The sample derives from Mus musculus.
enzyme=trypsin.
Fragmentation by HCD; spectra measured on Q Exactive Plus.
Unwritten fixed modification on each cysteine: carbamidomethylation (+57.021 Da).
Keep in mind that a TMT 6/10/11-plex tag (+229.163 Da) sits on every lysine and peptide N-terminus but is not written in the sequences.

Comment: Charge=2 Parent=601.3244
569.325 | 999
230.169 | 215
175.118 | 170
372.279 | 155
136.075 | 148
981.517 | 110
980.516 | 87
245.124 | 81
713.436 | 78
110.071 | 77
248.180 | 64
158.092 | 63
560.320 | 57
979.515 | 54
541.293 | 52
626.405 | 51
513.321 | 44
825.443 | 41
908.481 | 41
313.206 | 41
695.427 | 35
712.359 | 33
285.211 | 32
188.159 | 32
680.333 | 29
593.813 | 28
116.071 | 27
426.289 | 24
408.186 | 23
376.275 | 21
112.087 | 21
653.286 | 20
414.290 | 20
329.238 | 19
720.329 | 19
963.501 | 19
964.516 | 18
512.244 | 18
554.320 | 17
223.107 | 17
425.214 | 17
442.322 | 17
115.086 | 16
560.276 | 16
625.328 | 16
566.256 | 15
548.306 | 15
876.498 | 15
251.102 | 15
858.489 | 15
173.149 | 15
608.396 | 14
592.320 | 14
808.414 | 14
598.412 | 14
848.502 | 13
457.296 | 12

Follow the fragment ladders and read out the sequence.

The precursor, m/z 601.3244 with charge state 2+, has neutral mass 1200.634 Da.

Series: y; read from: C-terminus; start: water plus a proton (19.018):
y1 175.118: +156.100 = R
y3 425.214: +250.096 = possibly S + Y (order not shown)
y4 512.244: +87.030 = S
y5 625.328: +113.084 = L/I
y6 712.359: +87.031 = S
y7 825.443: +113.084 = L/I
From the last y ion up to MH+: 376.20 = M(+15.99) with the terminal +229.16

These singly charged ions give only part of the sequence: M(+15.99)LSLS[250.096]R. L = Leu or Ile.

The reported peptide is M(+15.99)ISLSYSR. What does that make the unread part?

250.096: YS, 250.095 by calculation
Whole peptide: calculated 1200.638 Da, measured 1200.634.

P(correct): 99%
Fragment ions: {"175.12": "y1", "425.21": "y3", "512.24": "y4", "625.33": "y5", "712.36": "y6", "825.44": "y7", "158.09": "y1-NH3", "245.12": "y2-NH3", "408.19": "y3-NH3", "808.41": "y7-NH3", "426.29": "b2-CH4SO", "513.32": "b3-CH4SO", "626.41": "b4-CH4SO", "713.44": "b5-CH4SO", "876.50": "b6-CH4SO", "569.33": "p-CH4SO 2+", "592.32": "p-H2O 2+", "112.09": "R-NH3 immonium", "136.08": "Y immonium", "230.17": "tag ion"}